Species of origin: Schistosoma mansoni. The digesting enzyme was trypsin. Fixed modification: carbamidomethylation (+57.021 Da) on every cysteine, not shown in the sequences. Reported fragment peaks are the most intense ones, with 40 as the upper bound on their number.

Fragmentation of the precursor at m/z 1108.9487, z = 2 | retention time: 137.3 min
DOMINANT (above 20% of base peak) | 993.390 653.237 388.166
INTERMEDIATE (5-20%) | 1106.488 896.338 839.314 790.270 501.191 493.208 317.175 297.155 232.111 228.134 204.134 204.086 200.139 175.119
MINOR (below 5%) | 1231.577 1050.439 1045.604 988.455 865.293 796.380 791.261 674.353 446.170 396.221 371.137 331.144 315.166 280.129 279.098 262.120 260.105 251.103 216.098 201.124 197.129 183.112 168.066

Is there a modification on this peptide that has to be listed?
The answer is no.

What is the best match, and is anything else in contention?
NLCVADYDCLPGWCCEGK
Assignment confidence: confident, 99%

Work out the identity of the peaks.
204.134 y2 +GK; 493.208 y4 +CE; 653.237 y5 +C; 839.314 y6 +W; 896.338 y7 +G; 993.390 y8 +P; 228.134 b2 +NL; 388.166 b3 +C; 315.166 y3-H2O; 371.137 b3-NH3; 200.139 a2; 232.111 internal-CV-CO; 251.103 internal-DY-CO; 260.105 internal-CV; 279.098 internal-DY; 331.144 internal-CVA; 446.170 internal-CVAD; 501.191 internal-PGWC

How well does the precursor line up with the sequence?
We calculate m/z 1108.9470, so the error is +1.5 ppm.

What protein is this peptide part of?
Secretory peptide (G4VEZ6), residues 81 to 98.